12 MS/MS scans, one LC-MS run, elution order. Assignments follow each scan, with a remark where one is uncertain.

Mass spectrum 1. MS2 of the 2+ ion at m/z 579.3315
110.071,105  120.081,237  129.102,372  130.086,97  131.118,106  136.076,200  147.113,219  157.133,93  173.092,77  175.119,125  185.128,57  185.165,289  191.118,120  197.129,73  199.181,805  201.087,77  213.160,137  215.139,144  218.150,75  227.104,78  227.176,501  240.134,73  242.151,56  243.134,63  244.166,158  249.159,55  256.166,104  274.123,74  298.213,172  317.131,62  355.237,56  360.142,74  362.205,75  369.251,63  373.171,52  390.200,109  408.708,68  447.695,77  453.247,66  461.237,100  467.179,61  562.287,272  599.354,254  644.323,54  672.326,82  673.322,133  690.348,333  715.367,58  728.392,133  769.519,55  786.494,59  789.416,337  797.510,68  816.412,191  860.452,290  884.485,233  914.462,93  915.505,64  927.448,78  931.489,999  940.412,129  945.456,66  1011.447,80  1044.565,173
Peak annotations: none made
Leading candidate: not identified
Neutral mass: 1156.648 Da

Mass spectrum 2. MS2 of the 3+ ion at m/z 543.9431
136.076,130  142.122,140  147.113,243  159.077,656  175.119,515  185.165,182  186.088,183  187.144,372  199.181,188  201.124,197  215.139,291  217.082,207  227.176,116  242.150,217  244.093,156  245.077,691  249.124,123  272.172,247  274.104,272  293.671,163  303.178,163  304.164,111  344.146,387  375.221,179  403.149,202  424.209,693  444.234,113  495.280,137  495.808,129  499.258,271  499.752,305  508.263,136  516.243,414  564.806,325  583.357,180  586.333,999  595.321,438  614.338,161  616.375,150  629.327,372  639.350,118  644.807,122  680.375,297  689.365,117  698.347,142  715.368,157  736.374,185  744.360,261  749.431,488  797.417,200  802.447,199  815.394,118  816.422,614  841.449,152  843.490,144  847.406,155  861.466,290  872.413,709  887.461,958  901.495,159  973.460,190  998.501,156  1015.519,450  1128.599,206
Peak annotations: none made
Leading candidate: no peptide assigned
Neutral mass: 1628.807 Da

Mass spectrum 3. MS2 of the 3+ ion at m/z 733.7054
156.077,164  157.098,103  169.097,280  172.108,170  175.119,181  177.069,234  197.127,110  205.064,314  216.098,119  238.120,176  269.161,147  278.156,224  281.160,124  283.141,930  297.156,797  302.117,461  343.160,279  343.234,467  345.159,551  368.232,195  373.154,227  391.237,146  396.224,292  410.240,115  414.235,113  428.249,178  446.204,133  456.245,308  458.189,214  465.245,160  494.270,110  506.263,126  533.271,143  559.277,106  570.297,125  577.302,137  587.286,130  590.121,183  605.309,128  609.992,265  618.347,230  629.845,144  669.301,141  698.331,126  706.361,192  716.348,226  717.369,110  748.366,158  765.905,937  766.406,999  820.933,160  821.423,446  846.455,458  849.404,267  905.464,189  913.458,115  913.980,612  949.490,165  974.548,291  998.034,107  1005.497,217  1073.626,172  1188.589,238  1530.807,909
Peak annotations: y3 +PVK = 343.23 | y6 +SST = 618.35 | y8 +IN[+0.9840] = 846.46 | y9 +K = 974.55 | y10 +V = 1073.63 | y14 2+ = 717.37 | y15 +P = 1530.81 | y15 2+ = 765.91 | y18 2+ +PAQ = 913.98 | y19 2+ +A = 949.49 | y20 2+ +P = 998.03 | b2 +M[+15.9949]G = 205.06 | b3 +P = 302.12 | b4 +A = 373.15 | b7 +PAQ = 669.30 | y7-NH3 = 716.35 | y16-H2O 2+ = 820.93 | y16-NH3 2+ = 821.42 | y18-NH3 2+ = 905.46 | b3-CH4SO = 238.12 | b7-CH4SO = 605.31 | a2 = 177.07 | a4 = 345.16 | int. PA = 169.10 | int. PV = 197.13 | int. QPG = 283.14 | int. PAQ = 297.16 | int. PGTS = 343.16 | int. PGTSN[+0.9840] = 458.19 | int. PAPAQ = 465.25 | y15 2+ M+1 = 766.41
Leading candidate: M[+15.9949]GPAPAQPGTSN[+0.9840]VKIN[+0.9840]SSTPVK
Assignment confidence: strong, 85%
Intensity explained: 68%; Neutral mass: 2198.094 Da

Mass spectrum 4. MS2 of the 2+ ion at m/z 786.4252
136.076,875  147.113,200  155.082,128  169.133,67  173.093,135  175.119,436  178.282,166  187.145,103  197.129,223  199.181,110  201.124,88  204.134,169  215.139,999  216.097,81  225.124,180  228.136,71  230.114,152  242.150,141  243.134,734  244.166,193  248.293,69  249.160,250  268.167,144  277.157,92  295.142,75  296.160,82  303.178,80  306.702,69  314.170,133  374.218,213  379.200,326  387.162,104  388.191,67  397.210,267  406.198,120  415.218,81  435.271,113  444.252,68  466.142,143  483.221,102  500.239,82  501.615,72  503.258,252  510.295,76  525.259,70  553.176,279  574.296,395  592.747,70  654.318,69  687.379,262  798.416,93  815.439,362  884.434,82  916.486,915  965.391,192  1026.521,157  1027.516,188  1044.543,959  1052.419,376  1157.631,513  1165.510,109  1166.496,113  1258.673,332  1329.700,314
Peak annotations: y1 +R = 175.12 | y2 +Q = 303.18 | y3 +A = 374.22 | y5 +GE[+14.0157] = 574.30 | y6 +L = 687.38 | y7 +Q = 815.44 | y8 +T = 916.49 | y9 +Q = 1044.54 | y10 +L = 1157.63 | y11 +T = 1258.67 | y12 +A = 1329.70 | b2 +EI = 243.13 | b3 +A = 314.17 | b4 +T = 415.22 | y7-NH3 = 798.42 | y9-H2O = 1026.52 | y9-NH3 = 1027.52 | b2-H2O = 225.12 | b3-H2O = 296.16 | b4-H2O = 397.21 | b5-H2O = 510.30 | a2 = 215.14 | int. AT-H2O = 155.08 | int. AT = 173.09 | int. QT = 230.11 | int. LQ = 242.15
Leading candidate: EIATLQTQLGE[+14.0157]AQR
Assignment confidence: moderate, 70%
Neutral mass: 1570.836 Da

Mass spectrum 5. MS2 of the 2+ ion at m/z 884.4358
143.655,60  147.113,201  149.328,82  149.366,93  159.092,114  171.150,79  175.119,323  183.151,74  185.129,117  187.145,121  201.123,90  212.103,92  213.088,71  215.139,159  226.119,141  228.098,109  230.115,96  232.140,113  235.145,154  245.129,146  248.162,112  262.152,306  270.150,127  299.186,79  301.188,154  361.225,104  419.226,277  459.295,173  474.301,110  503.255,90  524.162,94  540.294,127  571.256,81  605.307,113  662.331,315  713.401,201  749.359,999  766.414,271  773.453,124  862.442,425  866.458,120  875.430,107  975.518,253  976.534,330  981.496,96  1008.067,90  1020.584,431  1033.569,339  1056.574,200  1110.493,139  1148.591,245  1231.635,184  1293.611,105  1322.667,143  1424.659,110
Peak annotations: y1 +R = 175.12 | y2 +S = 262.15 | y3 +V = 361.23 | y4 +I = 474.30 | y6 +YE = 766.41 | y8 +PI = 976.53 | y9 +G = 1033.57 | y10 +D = 1148.59 | y12 +EM[+15.9949] = 1424.66 | b2 +IT = 215.14 | y2-NH3 = 245.13 | y11-CH4SO = 1231.64 | a2 = 187.15 | parent-NH3 2+ = 875.43
Leading candidate: ITQEM[+15.9949]DGPIYEIVSR via the M+1 peak
Assignment confidence: strong, 95%
Intensity explained: 30%; Neutral mass: 1766.857 Da (M+1 peak)

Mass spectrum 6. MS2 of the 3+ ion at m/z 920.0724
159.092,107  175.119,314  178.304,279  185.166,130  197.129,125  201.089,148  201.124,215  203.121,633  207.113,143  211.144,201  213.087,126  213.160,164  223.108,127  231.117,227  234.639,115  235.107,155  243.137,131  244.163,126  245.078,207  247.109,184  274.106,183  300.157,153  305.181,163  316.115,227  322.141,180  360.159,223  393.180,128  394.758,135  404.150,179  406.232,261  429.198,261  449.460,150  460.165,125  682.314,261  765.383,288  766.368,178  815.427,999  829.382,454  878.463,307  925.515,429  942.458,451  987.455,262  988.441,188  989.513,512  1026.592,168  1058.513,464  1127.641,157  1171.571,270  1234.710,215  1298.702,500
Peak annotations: y3 +SAK = 305.18 | y4 +T = 406.23 | y6 +M[+15.9949]E = 682.31 | y7 +F = 829.38 | y8 +L = 942.46 | b2 +MV = 231.12 | b3 +E = 360.16 | y2-NH3 = 201.12 | y7-CH4SO = 765.38 | y8-CH4SO = 878.46 | y18-NH3 2+ = 987.46 | a2 = 203.12 | int. EDA = 316.12 | int. SYA = 322.14
Leading candidate: MVEYEDAQSYAEDNGLLFM[+15.9949]ETSAK via the M+1 peak
Assignment confidence: moderate, 80%
Runners-up: MVEYEDAQSYAEDN[+0.9840]GLLFM[+15.9949]ETSAK [very weak, 5%]
The 1 Da shift has two readings: isotope or deamidation.
Neutral mass: 2757.195 Da (M+1 peak)

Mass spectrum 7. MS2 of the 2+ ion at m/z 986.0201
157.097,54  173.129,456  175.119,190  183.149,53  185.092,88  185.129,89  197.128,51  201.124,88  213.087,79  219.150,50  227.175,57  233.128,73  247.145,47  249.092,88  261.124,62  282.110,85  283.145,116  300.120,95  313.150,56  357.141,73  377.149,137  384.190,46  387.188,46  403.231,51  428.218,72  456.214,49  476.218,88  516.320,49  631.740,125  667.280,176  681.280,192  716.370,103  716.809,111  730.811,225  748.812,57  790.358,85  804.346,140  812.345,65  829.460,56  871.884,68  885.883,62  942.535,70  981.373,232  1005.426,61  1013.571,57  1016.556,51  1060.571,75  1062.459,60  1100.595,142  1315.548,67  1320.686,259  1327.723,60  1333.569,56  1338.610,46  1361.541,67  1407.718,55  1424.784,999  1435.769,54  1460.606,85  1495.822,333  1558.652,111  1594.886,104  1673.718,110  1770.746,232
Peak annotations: y1 +R = 175.12 | y7 = 716.37 | y8 +I = 829.46 | y9 +L = 942.54 | y10 +A = 1013.57 | y11 +S = 1100.60 | y13 +NL = 1327.72 | y14 +P = 1424.78 | y15 +A = 1495.82 | y16 +V = 1594.89
Leading candidate: MN[+0.9840]QVAPNLSALIGEQVGAR via the M+2 peak
Assignment confidence: moderate, 70%
Runners-up: MNQ[+0.9840]VAPNLSALIGEQVGAR via the M+2 peak [very weak, 10%]; MNQVAPNLSALIGEQVGAR via the M+3 peak [very weak, 10%]
The 1 Da shift has two readings: isotope or deamidation.
Neutral mass: 1970.026 Da (M+2 peak)

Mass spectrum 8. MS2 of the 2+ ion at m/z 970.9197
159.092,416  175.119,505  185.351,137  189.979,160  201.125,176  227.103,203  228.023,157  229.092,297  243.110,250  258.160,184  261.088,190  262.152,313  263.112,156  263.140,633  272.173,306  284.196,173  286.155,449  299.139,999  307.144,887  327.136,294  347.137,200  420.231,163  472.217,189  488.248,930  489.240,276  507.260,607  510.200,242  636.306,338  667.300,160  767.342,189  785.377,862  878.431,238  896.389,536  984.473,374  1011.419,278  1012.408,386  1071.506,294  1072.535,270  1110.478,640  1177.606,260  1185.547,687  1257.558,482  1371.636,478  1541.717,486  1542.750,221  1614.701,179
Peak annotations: y2 +C[+57.0215]K = 307.14 | y3 +L = 420.23 | y6 +M[+15.9949]EA = 767.34 | y7 +E = 896.39 | y8 +D = 1011.42 | y9 +V = 1110.48 | y10 +F = 1257.56 | b2 +YY = 327.14 | a2 = 299.14 | int. GGN = 229.09
Leading candidate: YYGGNQFVDEM[+15.9949]EALC[+57.0215]K via the M+1 peak
Assignment confidence: strong, 95%
Intensity explained: 28%; Neutral mass: 1939.825 Da (M+1 peak)

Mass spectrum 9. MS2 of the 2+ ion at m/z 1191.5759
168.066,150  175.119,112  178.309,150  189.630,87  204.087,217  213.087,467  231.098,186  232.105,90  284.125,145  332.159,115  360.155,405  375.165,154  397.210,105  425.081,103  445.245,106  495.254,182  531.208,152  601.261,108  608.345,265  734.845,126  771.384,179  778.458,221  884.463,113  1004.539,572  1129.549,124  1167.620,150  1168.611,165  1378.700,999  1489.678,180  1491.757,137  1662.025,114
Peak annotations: y4 = 495.25 | y5 +I = 608.35 | y7 +GI = 778.46 | y9 +PE = 1004.54 | y10 +Y = 1167.62 | y12 +PN = 1378.70 | y13 +L = 1491.76 | b2 +TE = 231.10 | b5 +EGN = 531.21 | b2-H2O = 213.09 | int. PEG = 284.13 | int. PDF = 360.16 | int. PNY = 375.17 | int. PEGI = 397.21 | int. PNYPE = 601.26
Leading candidate: TEEGNPDFLPNYPEGIINFSK via the M+1 peak
Assignment confidence: strong, 90%
Intensity explained: 67%; Neutral mass: 2381.137 Da (M+1 peak)

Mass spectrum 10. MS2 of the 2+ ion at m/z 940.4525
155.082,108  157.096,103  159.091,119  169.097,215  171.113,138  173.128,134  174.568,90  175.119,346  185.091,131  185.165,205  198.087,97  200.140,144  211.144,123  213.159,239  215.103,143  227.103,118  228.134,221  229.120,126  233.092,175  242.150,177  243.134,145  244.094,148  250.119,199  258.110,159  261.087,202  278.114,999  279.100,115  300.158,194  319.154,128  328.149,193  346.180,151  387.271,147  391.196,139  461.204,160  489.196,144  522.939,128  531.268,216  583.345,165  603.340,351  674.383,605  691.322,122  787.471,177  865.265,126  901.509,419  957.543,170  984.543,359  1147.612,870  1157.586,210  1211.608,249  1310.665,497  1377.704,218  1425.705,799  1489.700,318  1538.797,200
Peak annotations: y1 +R = 175.12 | y5 = 603.34 | y6 +A = 674.38 | y7 +L = 787.47 | y8 +N = 901.51 | y10 +YM[+15.9949] = 1211.61 | y12 +DY = 1489.70 | b2 +YN = 278.11 | b3 +I = 391.20 | y9-CH4SO = 984.54 | y10-CH4SO = 1147.61 | y12-CH4SO = 1425.71 | b2-NH3 = 261.09 | b4-NH3 = 489.20 | a2 = 250.12
Leading candidate: YNIDYYM[+15.9949]NLATE[+14.0157]LAR
Assignment confidence: strong, 85%
Intensity explained: 49%; Neutral mass: 1878.890 Da

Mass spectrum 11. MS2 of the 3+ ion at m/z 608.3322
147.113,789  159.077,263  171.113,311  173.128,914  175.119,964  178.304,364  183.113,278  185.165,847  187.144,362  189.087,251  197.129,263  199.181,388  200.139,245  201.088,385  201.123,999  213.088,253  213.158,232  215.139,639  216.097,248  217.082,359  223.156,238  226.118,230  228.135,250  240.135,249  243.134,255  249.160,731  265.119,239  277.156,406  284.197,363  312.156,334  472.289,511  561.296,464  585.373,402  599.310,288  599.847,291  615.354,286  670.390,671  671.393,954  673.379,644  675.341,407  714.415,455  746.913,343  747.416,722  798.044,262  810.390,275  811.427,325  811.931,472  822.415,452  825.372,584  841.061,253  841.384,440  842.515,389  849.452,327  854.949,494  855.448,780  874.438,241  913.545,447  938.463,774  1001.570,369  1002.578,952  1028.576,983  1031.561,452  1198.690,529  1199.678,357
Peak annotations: y1 +R = 175.12 | y4 +PTV = 472.29 | y5 +I = 585.37 | y6 +E = 714.42 | y7 +K = 842.52 | y8 +A = 913.55 | y9 +D = 1028.58 | y11 +GI = 1198.69 | y11 2+ = 599.85 | y12 2+ +F = 673.38 | y13 2+ +F = 746.91 | y14 2+ +E = 811.43 | y15 2+ +S = 854.95 | b2 +IS = 201.12 | y4-NH3 2+ = 228.14 | b2-H2O = 183.11 | b3-H2O = 312.16 | a2 = 173.13 | y13 2+ M+1 = 747.42 | y14 2+ M+1 = 811.93 | y15 2+ M+1 = 855.45
Leading candidate: ISEFFGIDAKEIPTVR via the M+1 peak
Assignment confidence: very strong, 99%
Intensity explained: 39%; Neutral mass: 1821.975 Da (M+1 peak)

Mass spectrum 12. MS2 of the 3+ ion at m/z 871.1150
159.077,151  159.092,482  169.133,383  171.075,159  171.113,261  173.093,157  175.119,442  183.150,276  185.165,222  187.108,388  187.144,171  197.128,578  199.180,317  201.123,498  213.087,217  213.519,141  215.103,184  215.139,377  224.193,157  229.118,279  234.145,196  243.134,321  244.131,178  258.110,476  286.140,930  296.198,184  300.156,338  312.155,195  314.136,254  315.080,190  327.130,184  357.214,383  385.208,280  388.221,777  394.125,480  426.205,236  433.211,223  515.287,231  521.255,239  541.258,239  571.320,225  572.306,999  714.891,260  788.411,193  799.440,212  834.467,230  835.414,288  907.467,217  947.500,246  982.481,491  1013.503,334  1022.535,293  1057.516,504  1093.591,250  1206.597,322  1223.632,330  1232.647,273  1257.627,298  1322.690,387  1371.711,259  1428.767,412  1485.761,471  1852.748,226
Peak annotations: y2 +SK = 234.15 | y5 +GET = 521.26 | y8 +GEK = 835.41 | y9 +F = 982.48 | y11 +QL = 1223.63 | y12 +V = 1322.69 | y13 +Y = 1485.76 | y16 2+ +TNL = 907.47 | y18 2+ +PD = 1013.50 | b2 +LG = 171.11 | b3 +D = 286.14 | b4 +V = 385.21 | y3-H2O 2+ = 159.09 | y11-NH3 = 1206.60 | a4 = 357.21 | int. PDT = 314.14 | int. PDTNL = 541.26
Leading candidate: LGDVLSPDTNLYVQLFGEKGETSK via the M+1 peak
Assignment confidence: strong, 85%
Runners-up: LGDVLSPDTN[+0.9840]LYVQLFGEKGETSK [very weak, 10%]
The 1 Da shift has two readings: isotope or deamidation.
Intensity explained: 30%; Neutral mass: 2610.323 Da (M+1 peak)

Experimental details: Coral skeleton with tissue was lysed in 5% SDS by brushing and tip sonication, then reduced (DTT), alkylated (CAA) and trypsin-digested on micro S-traps; label-free bottom-up LC-MS/MS on an Orbitrap Fusion Lumos. Sample conditions: organism: Pseudodiploria clivosa; material: coral nubbin (tissue with skeleton). The proteins underwent trypsin digestion. Data acquired on Orbitrap Fusion Lumos.